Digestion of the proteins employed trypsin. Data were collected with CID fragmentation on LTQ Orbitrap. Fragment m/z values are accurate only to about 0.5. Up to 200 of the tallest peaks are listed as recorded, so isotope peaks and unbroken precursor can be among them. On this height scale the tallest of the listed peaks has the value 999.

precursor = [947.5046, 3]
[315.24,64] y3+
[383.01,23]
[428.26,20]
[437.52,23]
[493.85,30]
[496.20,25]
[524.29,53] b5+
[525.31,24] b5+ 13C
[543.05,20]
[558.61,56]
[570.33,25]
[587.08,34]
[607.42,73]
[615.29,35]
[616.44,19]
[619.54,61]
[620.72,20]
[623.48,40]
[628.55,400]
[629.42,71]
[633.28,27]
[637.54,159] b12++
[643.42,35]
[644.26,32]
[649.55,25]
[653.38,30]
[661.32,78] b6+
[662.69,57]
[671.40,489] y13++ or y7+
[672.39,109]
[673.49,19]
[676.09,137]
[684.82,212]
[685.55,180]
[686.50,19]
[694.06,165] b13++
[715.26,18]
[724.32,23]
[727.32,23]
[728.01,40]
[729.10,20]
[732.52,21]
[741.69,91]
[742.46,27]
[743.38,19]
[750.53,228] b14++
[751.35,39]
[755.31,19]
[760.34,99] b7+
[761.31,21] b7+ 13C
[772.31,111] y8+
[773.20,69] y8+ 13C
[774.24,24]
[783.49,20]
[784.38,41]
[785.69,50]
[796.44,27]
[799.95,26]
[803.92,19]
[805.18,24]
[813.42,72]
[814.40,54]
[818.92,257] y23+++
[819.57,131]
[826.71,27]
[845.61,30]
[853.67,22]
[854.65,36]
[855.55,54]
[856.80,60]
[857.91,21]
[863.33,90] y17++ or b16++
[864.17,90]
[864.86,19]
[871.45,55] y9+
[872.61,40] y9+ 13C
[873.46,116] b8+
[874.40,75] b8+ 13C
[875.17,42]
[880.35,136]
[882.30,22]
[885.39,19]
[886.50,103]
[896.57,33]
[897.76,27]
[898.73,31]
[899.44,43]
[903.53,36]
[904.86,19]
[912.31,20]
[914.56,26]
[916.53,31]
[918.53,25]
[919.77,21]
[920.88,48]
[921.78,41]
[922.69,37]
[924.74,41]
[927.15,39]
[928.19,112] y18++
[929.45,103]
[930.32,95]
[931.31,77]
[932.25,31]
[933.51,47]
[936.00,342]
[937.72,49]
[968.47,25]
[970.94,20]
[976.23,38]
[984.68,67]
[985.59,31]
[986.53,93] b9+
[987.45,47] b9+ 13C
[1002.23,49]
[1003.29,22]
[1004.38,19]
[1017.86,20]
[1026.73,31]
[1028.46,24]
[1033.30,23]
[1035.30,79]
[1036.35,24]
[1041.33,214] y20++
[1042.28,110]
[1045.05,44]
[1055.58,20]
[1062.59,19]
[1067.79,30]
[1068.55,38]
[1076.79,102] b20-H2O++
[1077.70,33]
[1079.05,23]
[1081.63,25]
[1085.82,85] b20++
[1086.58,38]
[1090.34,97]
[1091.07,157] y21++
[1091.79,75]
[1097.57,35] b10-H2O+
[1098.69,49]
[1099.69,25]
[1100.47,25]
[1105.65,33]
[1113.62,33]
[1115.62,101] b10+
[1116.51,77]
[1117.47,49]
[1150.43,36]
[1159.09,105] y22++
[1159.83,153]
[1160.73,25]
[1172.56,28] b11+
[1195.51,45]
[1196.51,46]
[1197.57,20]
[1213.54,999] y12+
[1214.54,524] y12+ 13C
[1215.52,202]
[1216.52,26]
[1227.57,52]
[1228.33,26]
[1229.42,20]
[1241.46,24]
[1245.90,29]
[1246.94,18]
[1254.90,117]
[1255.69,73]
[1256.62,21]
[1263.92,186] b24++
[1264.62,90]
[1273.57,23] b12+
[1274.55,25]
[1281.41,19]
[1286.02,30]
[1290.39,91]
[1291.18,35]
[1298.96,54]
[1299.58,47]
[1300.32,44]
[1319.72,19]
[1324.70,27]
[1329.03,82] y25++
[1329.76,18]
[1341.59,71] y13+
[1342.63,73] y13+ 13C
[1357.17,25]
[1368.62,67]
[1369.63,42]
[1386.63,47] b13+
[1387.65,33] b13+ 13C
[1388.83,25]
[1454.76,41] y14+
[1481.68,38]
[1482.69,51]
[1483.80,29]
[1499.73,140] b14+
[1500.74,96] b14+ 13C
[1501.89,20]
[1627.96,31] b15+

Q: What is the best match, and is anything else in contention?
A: ALSDHHVILEGTLLKPNMVTPGSDAPK
How sure: 99%
Also possible: none

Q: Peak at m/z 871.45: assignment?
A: The peak at m/z 871.45 is the ion y9+, which here means the last 9 residues (VTPGSDAPK), charge 1+.